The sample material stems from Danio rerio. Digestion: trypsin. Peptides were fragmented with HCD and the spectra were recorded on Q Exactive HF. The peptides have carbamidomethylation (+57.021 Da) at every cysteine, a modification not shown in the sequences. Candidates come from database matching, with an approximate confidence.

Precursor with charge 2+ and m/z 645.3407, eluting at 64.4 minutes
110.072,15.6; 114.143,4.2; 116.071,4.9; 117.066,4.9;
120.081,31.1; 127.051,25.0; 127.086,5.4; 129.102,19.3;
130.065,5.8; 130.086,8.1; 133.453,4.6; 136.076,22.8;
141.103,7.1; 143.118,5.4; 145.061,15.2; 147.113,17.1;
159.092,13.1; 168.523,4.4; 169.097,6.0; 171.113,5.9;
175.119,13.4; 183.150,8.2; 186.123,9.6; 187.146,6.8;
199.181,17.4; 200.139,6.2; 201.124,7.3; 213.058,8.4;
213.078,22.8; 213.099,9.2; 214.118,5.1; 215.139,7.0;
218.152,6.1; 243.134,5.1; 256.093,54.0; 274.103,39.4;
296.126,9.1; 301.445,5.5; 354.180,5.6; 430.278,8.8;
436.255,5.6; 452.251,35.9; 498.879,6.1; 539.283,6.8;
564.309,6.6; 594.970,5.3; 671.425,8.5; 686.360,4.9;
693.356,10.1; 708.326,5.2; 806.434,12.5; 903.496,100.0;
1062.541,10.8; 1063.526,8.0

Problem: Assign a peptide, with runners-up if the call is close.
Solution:
- GSELPLEQAFAK: firm

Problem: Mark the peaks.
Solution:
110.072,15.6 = ?; 114.143,4.2 = ?; 116.071,4.9 = ?; 117.066,4.9 = a2;
120.081,31.1 = Imm-F; 127.051,25.0 = b2-H2O; 127.086,5.4 = ?; 129.102,19.3 = y1-H2O;
130.065,5.8 = ?; 130.086,8.1 = y1-NH3; 133.453,4.6 = ?; 136.076,22.8 = ?;
141.103,7.1 = ?; 143.118,5.4 = ?; 145.061,15.2 = b2; 147.113,17.1 = y1;
159.092,13.1 = ?; 168.523,4.4 = ?; 169.097,6.0 = ?; 171.113,5.9 = ?;
175.119,13.4 = ?; 183.150,8.2 = ?; 186.123,9.6 = ?; 187.146,6.8 = ?;
199.181,17.4 = ?; 200.139,6.2 = y2-H2O; 201.124,7.3 = y2-NH3; 213.058,8.4 = ?;
213.078,22.8 = ?; 213.099,9.2 = ?; 214.118,5.1 = ?; 215.139,7.0 = internal EL-CO;
218.152,6.1 = y2; 243.134,5.1 = internal EL; 256.093,54.0 = b3-H2O; 274.103,39.4 = b3;
296.126,9.1 = ?; 301.445,5.5 = ?; 354.180,5.6 = ?; 430.278,8.8 = ?;
436.255,5.6 = y4; 452.251,35.9 = y8^2+; 498.879,6.1 = ?; 539.283,6.8 = internal PLEQA;
564.309,6.6 = y5; 594.970,5.3 = ?; 671.425,8.5 = ?; 686.360,4.9 = ?;
693.356,10.1 = y6; 708.326,5.2 = ?; 806.434,12.5 = y7; 903.496,100.0 = y8;
1062.541,10.8 = ?; 1063.526,8.0 = ?

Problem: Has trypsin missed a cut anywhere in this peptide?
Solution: None were missed.

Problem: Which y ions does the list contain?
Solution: y1, y2, y4, y5, y6, y7 and y8.